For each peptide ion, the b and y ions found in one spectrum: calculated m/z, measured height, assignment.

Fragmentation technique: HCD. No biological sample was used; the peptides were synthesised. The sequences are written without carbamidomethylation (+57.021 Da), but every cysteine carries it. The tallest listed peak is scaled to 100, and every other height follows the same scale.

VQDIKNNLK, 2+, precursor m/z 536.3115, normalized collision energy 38
    147.113; 70.0 [y1]
    228.134; 47.0 [b2]
    260.197; 13.0 [y2]
    343.161; 44.0 [b3]
    365.235; 16.0 [y6++]
    374.240; 23.0 [y3]
    456.245; 12.0 [b4]
    486.777; 9.0 [y8++]
    488.283; 63.0 [y4]
    616.378; 61.0 [y5]
    698.383; 16.0 [b6]
    729.462; 37.0 [y6]
    812.426; 8.0 [b7]
    844.489; 100.0 [y7]
    972.547; 16.0 [y8]

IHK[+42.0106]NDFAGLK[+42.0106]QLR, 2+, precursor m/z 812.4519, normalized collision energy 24
    175.119; 13.0 [y1]
    251.150; 95.0 [b2]
    288.203; 3.0 [y2]
    416.262; 16.0 [y3]
    421.256; 50.0 [b3]
    535.299; 8.0 [b4]
    586.367; 18.0 [y4]
    604.825; 3.0 [b10++]
    650.326; 25.0 [b5]
    687.380; 10.0 [y11++]
    755.910; 100.0 [y12++]
    797.394; 12.0 [b6]
    827.510; 31.0 [y7]
    868.431; 21.0 [b7]
    974.578; 31.0 [y8]
    1038.537; 5.0 [b9]
    1089.605; 19.0 [y9]
    1203.648; 68.0 [y10]
    1208.642; 11.0 [b10]
    1373.754; 99.0 [y11]
    1449.785; 4.0 [b12]

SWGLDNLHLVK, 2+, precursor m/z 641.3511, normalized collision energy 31
    147.113; 24.0 [y1]
    246.181; 13.0 [y2]
    274.119; 52.0 [b2]
    331.140; 25.0 [b3]
    359.265; 9.0 [y3]
    419.743; 2.0 [y7++]
    444.224; 2.0 [b4]
    462.222; 1.0 [b8++]
    476.285; 2.0 [y8++]
    496.324; 15.0 [y4]
    504.795; 11.0 [y9++]
    597.835; 8.0 [y10++]
    609.408; 5.0 [y5]
    723.451; 13.0 [y6]
    838.478; 32.0 [y7]
    923.437; 4.0 [b8]
    951.562; 12.0 [y8]
    1008.584; 100.0 [y9]
    1036.521; 6.0 [b9]
    1135.589; 5.0 [b10]

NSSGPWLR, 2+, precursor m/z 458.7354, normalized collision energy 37
    175.119; 84.0 [y1]
    202.082; 30.0 [b2]
    286.171; 46.0 [y4++]
    288.203; 35.0 [y2]
    314.682; 4.0 [y5++]
    474.282; 44.0 [y3]
    571.335; 64.0 [y4]
    628.357; 100.0 [y5]
    715.389; 97.0 [y6]
    802.421; 29.0 [y7]

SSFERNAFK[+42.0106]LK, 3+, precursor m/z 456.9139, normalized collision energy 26
    147.113; 7.0 [y1]
    175.071; 13.0 [b2]
    260.197; 5.0 [y2]
    430.302; 9.0 [y3]
    459.780; 5.0 [y7++]
    524.301; 23.0 [y8++]
    577.371; 6.0 [y4]
    597.835; 100.0 [y9++]
    641.351; 34.0 [y10++]
    648.408; 2.0 [y5]

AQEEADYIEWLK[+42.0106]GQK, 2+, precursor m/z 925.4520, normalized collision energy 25
    147.113; 10.0 [y1]
    200.103; 51.0 [b2]
    275.171; 3.0 [y2]
    329.146; 24.0 [b3]
    332.193; 52.0 [y3]
    458.188; 20.0 [b4]
    502.298; 41.0 [y4]
    529.225; 14.0 [b5]
    615.382; 31.0 [y5]
    644.252; 19.0 [b6]
    801.462; 52.0 [y6]
    807.316; 22.0 [b7]
    825.904; 9.0 [y13++]
    889.933; 3.0 [y14++]
    920.400; 22.0 [b8]
    930.504; 100.0 [y7]
    1043.588; 63.0 [y8]
    1049.442; 14.0 [b9]
    1206.652; 44.0 [y9]
    1235.521; 10.0 [b10]
    1321.679; 55.0 [y10]
    1348.606; 8.0 [b11]
    1392.716; 44.0 [y11]
    1518.711; 7.0 [b12]
    1521.758; 26.0 [y12]
    1650.801; 32.0 [y13]
    1703.791; 2.0 [b14]

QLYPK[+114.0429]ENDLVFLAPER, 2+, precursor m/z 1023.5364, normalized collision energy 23
    242.150; 5.0 [b2]
    401.214; 17.0 [y3]
    405.213; 10.0 [b3]
    472.251; 13.0 [y4]
    585.336; 4.0 [y5]
    732.404; 12.0 [y6]
    821.433; 100.0 [y13++]
    831.472; 3.0 [y7]
    902.965; 41.0 [y14++]
    944.556; 3.0 [y8]
    959.507; 2.0 [y15++]
    1059.583; 2.0 [y9]
    1173.626; 5.0 [y10]
    1302.669; 4.0 [y11]
    1314.669; 2.0 [b10]
    1461.737; 1.0 [b11]
    1574.821; 2.0 [b12]
    1641.859; 13.0 [y13]
    1645.858; 2.0 [b13]

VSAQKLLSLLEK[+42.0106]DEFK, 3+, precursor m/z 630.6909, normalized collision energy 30
    147.113; 15.0 [y1]
    187.108; 13.0 [b2]
    294.181; 16.0 [y2]
    423.224; 9.0 [y3]
    470.795; 4.0 [b9++]
    475.745; 22.0 [y7++]
    538.251; 19.0 [y4]
    627.382; 16.0 [b6]
    708.356; 41.0 [y5]
    740.466; 10.0 [b7]
    752.935; 10.0 [y12++]
    827.499; 28.0 [b8]
    837.399; 100.0 [y6]
    852.483; 89.0 [y14++]
    895.999; 43.0 [y15++]
    940.583; 35.0 [b9]
    950.483; 70.0 [y7]
    1063.567; 11.0 [y8]
    1150.599; 27.0 [y9]
    1263.683; 11.0 [y10]
    1376.767; 4.0 [y11]

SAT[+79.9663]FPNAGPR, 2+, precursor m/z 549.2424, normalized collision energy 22
    159.076; 12.0 [b2]
    175.119; 3.0 [y1]
    272.172; 2.0 [y2]
    306.167; 11.0 [y6++]
    329.193; 8.0 [y3]
    340.090; 14.0 [b3]
    379.701; 4.0 [y7++]
    487.159; 4.0 [b4]
    514.273; 4.0 [y5]
    611.326; 100.0 [y6]
    758.394; 18.0 [y7]
    769.292; 2.0 [b7]
    939.408; 8.0 [y8]

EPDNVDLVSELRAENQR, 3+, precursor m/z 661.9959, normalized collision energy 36
    175.119; 10.0 [y1]
    227.103; 3.0 [b2]
    342.130; 3.0 [b3]
    417.220; 8.0 [y3]
    443.746; 21.0 [y7++]
    508.268; 3.0 [y8++]
    546.263; 1.0 [y4]
    551.784; 26.0 [y9++]
    601.318; 34.0 [y10++]
    617.300; 7.0 [y5]
    657.860; 62.0 [y11++]
    715.373; 100.0 [y12++]
    764.908; 29.0 [y13++]
    821.929; 12.0 [y14++]
    879.442; 18.0 [y15++]